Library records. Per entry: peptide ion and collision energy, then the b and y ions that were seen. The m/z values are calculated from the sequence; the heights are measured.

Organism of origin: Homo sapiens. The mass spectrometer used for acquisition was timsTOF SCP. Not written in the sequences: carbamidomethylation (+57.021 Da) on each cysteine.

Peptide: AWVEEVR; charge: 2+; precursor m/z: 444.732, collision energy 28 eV
258.124 <349> b(2)
274.187 <545> y(2)
403.230 <480> y(3)
532.273 <497> y(4)
631.341 <999> y(5)
817.420 <319> y(6)

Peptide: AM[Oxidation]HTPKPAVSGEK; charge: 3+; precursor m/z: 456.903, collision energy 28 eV
276.155 <695> y(2)
333.177 <479> y(3)
341.671 <736> b(6)^2
344.187 <795> y(7)^2
356.139 <292> b(3)
390.197 <765> b(7)^2
420.209 <444> y(4)
456.761 <748> y(9)^2
457.186 <678> b(4)
507.285 <689> y(10)^2
519.277 <555> y(5)
554.239 <380> b(5)
575.814 <356> y(11)^2
590.314 <648> y(6)
649.332 <795> y(12)^2
682.334 <579> b(6)
687.367 <999> y(7)
850.424 <397> b(8)
912.515 <432> y(9)
949.492 <327> b(9)

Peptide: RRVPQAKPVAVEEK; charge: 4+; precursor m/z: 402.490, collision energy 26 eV
276.155 <341> y(2)
288.155 <305> y(5)^2
319.198 <489> b(5)^2
354.717 <212> b(6)^2
386.216 <158> y(7)^2
405.198 <255> y(3)
418.764 <999> b(7)^2
467.291 <554> b(8)^2
504.266 <510> y(4)
509.331 <334> b(4)
516.825 <363> b(9)^2
552.343 <439> b(10)^2
575.304 <309> y(5)
637.389 <270> b(5)
666.399 <187> b(12)^2
674.372 <377> y(6)
708.426 <295> b(6)
771.425 <241> y(7)
836.521 <180> b(7)

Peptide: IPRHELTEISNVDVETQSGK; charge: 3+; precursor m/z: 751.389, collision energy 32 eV
291.166 <339> y(3)
367.245 <205> b(3)
419.225 <196> y(4)
424.243 <423> b(7)^2
432.209 <355> y(8)^2
488.764 <781> b(8)^2
520.273 <324> y(5)
545.306 <999> b(9)^2
582.281 <290> y(11)^2
588.822 <339> b(10)^2
633.347 <218> b(5)
645.844 <327> b(11)^2
649.315 <445> y(6)
695.378 <246> b(12)^2
746.431 <227> b(6)
748.384 <128> y(7)
752.891 <395> b(13)^2
753.868 <320> y(14)^2
810.410 <152> y(15)^2
847.478 <28> b(7)
863.411 <302> y(8)
866.947 <380> b(15)^2
917.471 <62> b(16)^2
962.479 <118> y(9)
976.521 <171> b(8)
1070.037 <305> y(19)^2
1076.522 <265> y(10)
1089.605 <121> b(9)
1163.554 <190> y(11)

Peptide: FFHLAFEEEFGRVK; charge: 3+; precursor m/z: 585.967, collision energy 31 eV
459.304 <503> y(4)
606.372 <779> y(5)
662.848 <999> y(11)^2
735.415 <76> y(6)
763.393 <510> b(6)
1021.478 <482> b(8)

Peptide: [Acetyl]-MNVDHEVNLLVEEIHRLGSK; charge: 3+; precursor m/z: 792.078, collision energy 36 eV
320.131 <572> b(5)^2
387.170 <673> b(3)
404.250 <442> y(4)
470.272 <709> y(8)^2
502.197 <427> b(4)
547.750 <420> b(9)^2
560.352 <876> y(5)
639.255 <695> b(5)
653.827 <159> b(11)^2
697.410 <890> y(6)
697.412 <268> y(12)^2
803.967 <724> y(14)^2
810.494 <355> y(7)
868.489 <789> y(15)^2
907.941 <746> b(15)^2
981.409 <637> b(8)
985.991 <434> b(16)^2
994.532 <376> y(17)^2
1044.066 <724> y(18)^2
1068.580 <999> y(9)
1207.578 <174> b(10)